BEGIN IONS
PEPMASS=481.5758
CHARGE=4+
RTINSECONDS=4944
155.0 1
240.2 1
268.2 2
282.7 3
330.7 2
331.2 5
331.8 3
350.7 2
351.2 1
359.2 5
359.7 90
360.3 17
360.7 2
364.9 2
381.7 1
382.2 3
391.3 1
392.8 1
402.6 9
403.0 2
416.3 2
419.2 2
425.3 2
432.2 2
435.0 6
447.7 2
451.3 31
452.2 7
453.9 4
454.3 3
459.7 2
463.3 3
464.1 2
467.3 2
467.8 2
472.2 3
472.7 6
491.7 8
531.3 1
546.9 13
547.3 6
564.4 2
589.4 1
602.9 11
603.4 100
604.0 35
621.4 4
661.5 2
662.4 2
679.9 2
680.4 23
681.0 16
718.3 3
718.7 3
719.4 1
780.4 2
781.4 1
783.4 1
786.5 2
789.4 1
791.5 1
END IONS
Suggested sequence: (tmtpro)-K(tmtpro)ILEIPGLK(tmtpro), confident, 99%
Modified residues: a TMTpro tag on the N-terminus, a TMTpro tag on K1 and a TMTpro tag on K9
Theoretical neutral mass: 1922.2750 Da
Precursor mass error: -0.5 ppm
Bonds covered: 5 of 8
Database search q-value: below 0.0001
From protein: Aspartate-semialdehyde dehydrogenase (asd, A0A291Q8I2)
Location: 227-235
Species: Streptomyces formicae
Stretches of unproven order: K1-E4
Explained peaks: {"y2 2+": 282.7, "y4 2+": 359.7, "y1": 451.3, "y1 iso1": 452.2, "b4 2+": 546.9, "y2": 564.4, "b5 2+ or y3-H2O": 603.4, "y3": 621.4, "b7 2+": 680.4, "y4": 718.3}

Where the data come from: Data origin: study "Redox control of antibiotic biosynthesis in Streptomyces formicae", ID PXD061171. The sample was prepared from Streptomyces formicae. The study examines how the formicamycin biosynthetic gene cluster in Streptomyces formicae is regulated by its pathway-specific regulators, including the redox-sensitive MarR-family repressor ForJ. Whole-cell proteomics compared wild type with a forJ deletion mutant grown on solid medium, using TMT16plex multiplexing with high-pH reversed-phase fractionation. Experimental condition: material: whole-cell biomass; medium: SFM agar; time: 5 days growth. Proteins were digested with trypsin. Instrument used: Orbitrap Eclipse. Fragmentation used: CID. MS2 resolution: low (0.5 m/z tolerance).